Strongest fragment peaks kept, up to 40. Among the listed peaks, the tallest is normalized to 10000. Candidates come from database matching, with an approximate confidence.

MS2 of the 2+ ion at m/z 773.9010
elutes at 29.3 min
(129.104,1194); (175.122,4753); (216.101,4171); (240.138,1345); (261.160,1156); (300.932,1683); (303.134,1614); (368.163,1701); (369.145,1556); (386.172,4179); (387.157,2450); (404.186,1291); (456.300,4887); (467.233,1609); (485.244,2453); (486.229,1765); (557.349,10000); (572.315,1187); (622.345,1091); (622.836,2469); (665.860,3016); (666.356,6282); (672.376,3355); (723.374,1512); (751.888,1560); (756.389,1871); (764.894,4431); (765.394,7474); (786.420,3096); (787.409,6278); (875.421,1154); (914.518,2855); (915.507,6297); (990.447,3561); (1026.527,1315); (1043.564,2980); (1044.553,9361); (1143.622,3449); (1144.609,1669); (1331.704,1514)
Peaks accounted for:
mz,ion
175.122,y1 +R
456.300,y4 +PAI
557.349,y5 +T
672.376,y6 +D
787.409,y7 +N(deam)
915.507,y8 +K
1044.553,y9 +E
1143.622,y10 +V
572.315,y10 2+
622.836,y11 2+ +T
1331.704,y12 +S
666.356,y12 2+
723.374,y13 2+ +N
216.101,b2 +TN
303.134,b3 +S
404.186,b4 +T
875.421,b8
990.447,b9 +D
1026.527,y9-H2O
386.172,b4-H2O
387.157,b4-NH3
485.244,b5-H2O
486.229,b5-NH3
764.894,precursor-H2O 2+
765.394,precursor-NH3 2+
Candidates, best first:
- TNSTVEKN(deam)DTPAIR [98%]
PTMs: deamidation on N8
Molecular formula: C63H107N19O26
Calculated monoisotopic mass: 1545.7635 Da
Precursor mass error: +15.5 ppm
Bonds covered: 11 of 13
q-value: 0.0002
Taxon: Brochothrix thermosphacta
Precursor neutral mass: 1545.787 Da

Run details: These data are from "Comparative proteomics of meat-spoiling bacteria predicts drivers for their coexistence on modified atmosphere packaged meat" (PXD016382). The peptides come from proteins digested with trypsin. The instrument was Q Exactive HF-X, and the fragmentation method was HCD.